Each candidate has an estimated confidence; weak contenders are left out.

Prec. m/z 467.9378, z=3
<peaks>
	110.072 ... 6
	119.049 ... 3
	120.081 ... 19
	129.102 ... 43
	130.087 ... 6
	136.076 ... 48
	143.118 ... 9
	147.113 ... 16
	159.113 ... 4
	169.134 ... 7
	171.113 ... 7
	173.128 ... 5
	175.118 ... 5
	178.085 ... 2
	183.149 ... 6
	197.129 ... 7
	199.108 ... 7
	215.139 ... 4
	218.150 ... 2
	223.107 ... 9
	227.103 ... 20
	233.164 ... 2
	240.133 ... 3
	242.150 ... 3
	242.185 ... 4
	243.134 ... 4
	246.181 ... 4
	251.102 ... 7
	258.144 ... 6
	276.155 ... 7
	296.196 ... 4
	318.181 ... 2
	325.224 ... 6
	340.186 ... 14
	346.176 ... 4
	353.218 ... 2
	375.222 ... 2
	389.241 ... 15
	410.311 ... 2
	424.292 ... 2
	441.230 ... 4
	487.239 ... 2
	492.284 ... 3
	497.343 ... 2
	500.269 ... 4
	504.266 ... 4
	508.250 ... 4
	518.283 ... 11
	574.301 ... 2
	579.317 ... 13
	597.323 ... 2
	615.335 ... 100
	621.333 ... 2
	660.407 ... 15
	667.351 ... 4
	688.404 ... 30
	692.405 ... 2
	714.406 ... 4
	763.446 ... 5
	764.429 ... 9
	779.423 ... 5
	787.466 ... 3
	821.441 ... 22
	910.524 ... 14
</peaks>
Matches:
  YSLKPVVPELEK - confident
Modified residues: none | Explained intensity: 72% | Cleavages seen: 8 of 11 | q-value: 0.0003 | Species: Sordaria macrospora | Measured neutral mass: 1400.792 Da | Stretches of unproven order: Y1-S2, L3-K4, P5-V6
Fragment assignments: 615.335 y5 | 136.076 immonium Y | 129.102 y1-18 | 688.404 b6 | 227.103 PE internal | 147.113 y1 | 389.241 y3 | 660.407 a6 | 340.186 PEL internal | 910.524 y8 | 518.283 y4 | 223.107 a2 | 276.155 y2 | 199.108 PE-28 internal | 197.129 PV internal | 169.134 PV-28 internal | 251.102 b2 | 325.224 KPV internal | 258.144 y2-18 | 130.087 y1-17 | 296.196 PVV internal | 215.139 EL-28 internal | 243.134 EL internal | 242.185 LK internal | 500.269 y4-18 | 346.176 b3-18 | 714.406 y6 | 492.284 b4 | 787.466 b7 | 597.323 y5-18 | 424.292 KPVV internal

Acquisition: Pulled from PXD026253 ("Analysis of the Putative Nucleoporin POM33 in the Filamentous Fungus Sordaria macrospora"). The specimen is from Sordaria macrospora. The proteins had been digested by trypsin. The instrument was Q Exactive HF. These are deconvoluted peaks, so an ion of higher charge, the precursor included, can appear at its 1+ m/z.